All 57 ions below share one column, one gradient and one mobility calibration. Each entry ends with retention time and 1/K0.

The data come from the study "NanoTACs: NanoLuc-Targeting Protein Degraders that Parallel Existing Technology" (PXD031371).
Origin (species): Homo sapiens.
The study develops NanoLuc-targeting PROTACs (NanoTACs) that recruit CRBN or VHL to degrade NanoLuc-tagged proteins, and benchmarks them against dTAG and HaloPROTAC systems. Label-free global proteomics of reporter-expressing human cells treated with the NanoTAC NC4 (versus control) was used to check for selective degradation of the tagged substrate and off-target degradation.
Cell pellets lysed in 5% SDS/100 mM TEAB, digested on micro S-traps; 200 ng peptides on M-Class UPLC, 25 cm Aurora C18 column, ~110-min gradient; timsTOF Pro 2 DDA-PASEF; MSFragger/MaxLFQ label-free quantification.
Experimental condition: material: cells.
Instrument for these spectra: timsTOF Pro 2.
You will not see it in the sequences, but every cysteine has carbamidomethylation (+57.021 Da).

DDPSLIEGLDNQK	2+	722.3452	73.8	0.960
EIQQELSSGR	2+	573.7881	40.6	0.847
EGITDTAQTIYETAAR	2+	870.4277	88.0	1.049
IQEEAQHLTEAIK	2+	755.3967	53.0	1.055
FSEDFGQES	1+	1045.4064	60.9	1.405
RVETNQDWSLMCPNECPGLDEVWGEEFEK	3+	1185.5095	102.9	1.060
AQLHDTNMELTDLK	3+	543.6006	60.6	0.780
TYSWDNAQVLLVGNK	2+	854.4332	91.4	1.044
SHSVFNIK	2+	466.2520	39.6	0.809
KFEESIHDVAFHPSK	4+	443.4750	50.9	0.763
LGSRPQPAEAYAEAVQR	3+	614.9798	55.4	0.819
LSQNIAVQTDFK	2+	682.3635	63.5	0.945
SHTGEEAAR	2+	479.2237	17.5	0.791
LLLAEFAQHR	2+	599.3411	69.3	0.901
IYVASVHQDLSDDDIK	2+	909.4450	65.5	1.102
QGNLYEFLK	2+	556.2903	78.8	0.859
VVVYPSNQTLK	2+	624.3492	52.5	0.896
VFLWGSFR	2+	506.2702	92.3	0.820
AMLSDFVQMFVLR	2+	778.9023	115.6	1.009
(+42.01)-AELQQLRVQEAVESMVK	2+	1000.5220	100.8	1.186
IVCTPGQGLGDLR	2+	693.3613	64.8	0.969
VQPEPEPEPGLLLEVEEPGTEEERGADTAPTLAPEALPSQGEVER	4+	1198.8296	100.3	1.187
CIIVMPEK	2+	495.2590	60.3	0.825
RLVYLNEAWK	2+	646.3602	67.0	0.928
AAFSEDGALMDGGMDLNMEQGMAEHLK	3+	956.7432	97.5	0.995
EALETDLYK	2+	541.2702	57.1	0.875
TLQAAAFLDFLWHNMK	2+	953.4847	113.1	1.217
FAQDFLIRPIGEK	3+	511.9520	81.3	0.807
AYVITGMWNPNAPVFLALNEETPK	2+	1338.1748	110.6	1.321
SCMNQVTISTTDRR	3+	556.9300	43.0	0.809
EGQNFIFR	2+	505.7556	62.4	0.821
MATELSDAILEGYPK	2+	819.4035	91.4	1.120
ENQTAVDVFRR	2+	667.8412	48.6	0.930
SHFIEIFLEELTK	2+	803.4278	110.2	1.020
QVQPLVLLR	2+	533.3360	78.3	0.848
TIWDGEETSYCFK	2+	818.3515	82.2	1.014
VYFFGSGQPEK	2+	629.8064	66.2	0.923
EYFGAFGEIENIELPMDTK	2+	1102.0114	108.3	1.200
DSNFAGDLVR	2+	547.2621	64.7	0.841
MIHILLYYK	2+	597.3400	80.5	0.908
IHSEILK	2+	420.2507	40.3	0.836
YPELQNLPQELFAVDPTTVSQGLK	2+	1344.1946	110.1	1.328
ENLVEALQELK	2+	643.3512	96.9	0.941
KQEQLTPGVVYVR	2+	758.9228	55.5	0.987
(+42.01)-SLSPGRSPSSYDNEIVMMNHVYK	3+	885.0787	102.7	0.986
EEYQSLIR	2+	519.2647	54.6	0.843
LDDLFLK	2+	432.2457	75.0	0.786
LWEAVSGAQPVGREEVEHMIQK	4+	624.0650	82.0	0.891
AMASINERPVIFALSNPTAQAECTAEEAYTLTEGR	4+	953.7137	107.4	1.116
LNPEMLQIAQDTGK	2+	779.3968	77.2	0.995
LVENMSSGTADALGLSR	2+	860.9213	76.2	1.041
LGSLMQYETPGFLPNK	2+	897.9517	92.9	1.110
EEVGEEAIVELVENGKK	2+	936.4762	90.1	1.165
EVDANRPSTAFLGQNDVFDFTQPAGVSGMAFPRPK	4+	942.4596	101.2	1.057
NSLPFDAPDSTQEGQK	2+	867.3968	63.1	1.032
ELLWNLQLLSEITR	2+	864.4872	113.1	1.055
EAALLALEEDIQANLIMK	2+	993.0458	115.2	1.148